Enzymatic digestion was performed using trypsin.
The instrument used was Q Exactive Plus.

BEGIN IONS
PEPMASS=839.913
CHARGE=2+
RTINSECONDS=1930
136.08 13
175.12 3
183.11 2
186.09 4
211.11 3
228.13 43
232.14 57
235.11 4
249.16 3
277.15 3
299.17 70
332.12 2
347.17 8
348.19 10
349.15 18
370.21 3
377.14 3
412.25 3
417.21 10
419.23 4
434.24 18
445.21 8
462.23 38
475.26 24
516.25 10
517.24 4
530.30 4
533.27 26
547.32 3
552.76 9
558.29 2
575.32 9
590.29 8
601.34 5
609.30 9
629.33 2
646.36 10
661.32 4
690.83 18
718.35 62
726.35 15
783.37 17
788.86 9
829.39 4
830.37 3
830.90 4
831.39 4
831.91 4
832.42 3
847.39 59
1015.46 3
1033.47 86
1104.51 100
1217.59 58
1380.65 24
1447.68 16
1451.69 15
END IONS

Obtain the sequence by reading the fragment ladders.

Precursor at m/z 839.913 and 2+, hence neutral mass 1677.811 Da.

For the y series, read from the C-terminus and start from water plus a proton (19.018):
y1 175.12: +156.10 = R
y2 232.14: +57.02 = G
y3 347.17: +115.03 = D
y4 475.26: +128.09 = K
y5 590.29: +115.03 = D
y6 661.32: +71.03 = A
y7 718.35: +57.03 = G
y8 847.39: +129.04 = E
y9 1033.47: +186.08 = W
y10 1104.51: +71.04 = A
y11 1217.59: +113.08 = L/I
y12 1380.65: +163.06 = Y
y13 1451.69: +71.04 = A
Step from the final y ion to the whole peptide (MH+): 227.13 = a mass that would fit A + R, or L/I + N, or Q + V

The b ladder begins at 1.007 (a proton) and is read from the N-terminus:
b2 228.13: +227.12 = a mass that would fit A + R, or L/I + N, or Q + V
b3 299.17: +71.04 = A
b4 462.23: +163.06 = Y
b5 575.32: +113.09 = L/I
b6 646.36: +71.04 = A
b ion 1447.68: +801.32 = a stretch of undetermined residues
What remains between the final b ion and the whole peptide (MH+, less water)? 213.13 = a mass that would fit G + R, or N + V

Sequence with mass gaps: {227.12}AYLAWEGADKDGR. Each L may be isoleucine.

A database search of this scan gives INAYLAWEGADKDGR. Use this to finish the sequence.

The gap of 227.12 is IN, calculated 227.127.
Its calculated mass is 1677.811 Da, and the precursor gives 1677.811.

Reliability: 0.99
Peaks accounted for: 175.12 (y1), 232.14 (y2), 347.17 (y3), 475.26 (y4), 590.29 (y5), 661.32 (y6), 718.35 (y7), 847.39 (y8), 1033.47 (y9), 517.24 (y9²⁺), 1104.51 (y10), 552.76 (y10²⁺), 1217.59 (y11), 609.30 (y11²⁺), 1380.65 (y12), 690.83 (y12²⁺), 1451.69 (y13), 726.35 (y13²⁺), 783.37 (y14²⁺), 228.13 (b2), 299.17 (b3), 462.23 (b4), 575.32 (b5), 646.36 (b6), 1447.68 (b13), 829.39 (y8-H2O), 1015.46 (y9-H2O), 211.11 (b2-NH3), 445.21 (b4-NH3), 558.29 (b5-NH3), 629.33 (b6-NH3), 434.24 (a4), 547.32 (a5), 830.90 (precursor-H2O²⁺), 831.39 (precursor-NH3²⁺), 186.09 (internal-NA), 235.11 (internal-AY), 249.16 (internal-YL-CO), 277.15 (internal-YL), 348.19 (internal-AYL), 349.15 (internal-NAY), 419.23 (internal-AYLA), 136.08 (Y immonium)